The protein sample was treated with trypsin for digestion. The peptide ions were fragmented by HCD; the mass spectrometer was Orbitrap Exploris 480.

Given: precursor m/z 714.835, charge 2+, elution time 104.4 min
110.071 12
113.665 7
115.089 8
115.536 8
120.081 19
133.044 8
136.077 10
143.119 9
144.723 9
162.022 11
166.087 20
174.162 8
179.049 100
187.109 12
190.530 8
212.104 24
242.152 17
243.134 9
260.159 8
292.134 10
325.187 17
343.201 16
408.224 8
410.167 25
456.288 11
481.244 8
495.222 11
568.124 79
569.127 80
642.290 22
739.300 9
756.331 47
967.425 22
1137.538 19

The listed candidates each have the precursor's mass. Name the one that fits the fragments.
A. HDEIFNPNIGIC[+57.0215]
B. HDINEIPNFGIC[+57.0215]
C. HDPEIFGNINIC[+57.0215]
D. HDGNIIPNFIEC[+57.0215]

Select A (HDEIFNPNIGIC[+57.0215]). The number of matched b and y ions is 7 for A, 3 for B, 3 for C and 1 for D.

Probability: 99%
Peak labels:
mz,ion
110.071,H immonium
120.081,F immonium
133.044,C(cam) immonium
179.049,y1
292.134,y2
325.187,int(PNI)
495.222,b4
642.290,b5
739.300,b6-17
756.331,b6
967.425,b8
1137.538,b10